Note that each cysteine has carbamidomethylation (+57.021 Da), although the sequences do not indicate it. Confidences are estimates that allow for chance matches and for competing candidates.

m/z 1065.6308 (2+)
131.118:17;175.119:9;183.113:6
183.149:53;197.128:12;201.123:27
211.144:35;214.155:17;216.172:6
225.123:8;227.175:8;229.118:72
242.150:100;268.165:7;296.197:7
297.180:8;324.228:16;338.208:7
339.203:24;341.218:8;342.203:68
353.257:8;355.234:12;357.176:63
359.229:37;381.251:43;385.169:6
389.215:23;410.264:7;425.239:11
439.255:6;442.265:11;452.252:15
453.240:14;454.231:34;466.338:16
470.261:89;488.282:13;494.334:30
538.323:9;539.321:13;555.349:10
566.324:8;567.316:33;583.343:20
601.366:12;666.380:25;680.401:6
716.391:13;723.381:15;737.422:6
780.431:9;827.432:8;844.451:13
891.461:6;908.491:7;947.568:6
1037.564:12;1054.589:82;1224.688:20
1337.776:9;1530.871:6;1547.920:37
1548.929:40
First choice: LDLQIPIIGIPIQDLVNQK - 0.99
Chemical formula: C98H168N24O28
Theoretical neutral mass: 2129.2460 Da
Error: +0.5 ppm
Explained intensity: 80%
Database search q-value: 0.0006
Explained peaks: 183.149 = IP-CO internal; 201.123 = a2; 211.144 = IP internal; 214.155 = LQ-CO internal; 227.175 = II internal; 229.118 = b2; 242.150 = LQ internal; 268.165 = GIP internal; 324.228 = IPI internal; 339.203 = QIP internal; 342.203 = b3; 355.234 = LQI internal; 357.176 = DLQ internal; 381.251 = PIIG internal; 389.215 = y3; 442.265 = a4; 452.252 = b4-H2O; 454.231 = PIQD internal; 470.261 = b4; 488.282 = y4; 494.334 = PIIGI internal; 555.349 = a5; 566.324 = b5-NH3; 567.316 = PIQDL internal; 583.343 = b5; 601.366 = y5; 666.380 = PIQDLV internal; 680.401 = b6; 716.391 = y6; 827.432 = y7-NH3; 844.451 = y7; 1037.564 = y9-NH3; 1054.589 = y9; 1224.688 = y11; 1337.776 = y12; 1547.920 = y14; 1548.929 = y14 isotope

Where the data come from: Sample organism: Aspergillus fumigatus CEA10. Sample details: strain: CEA10; extract: SDS buffer extract. The sample was digested using trypsin. Data were collected on Q Exactive HF.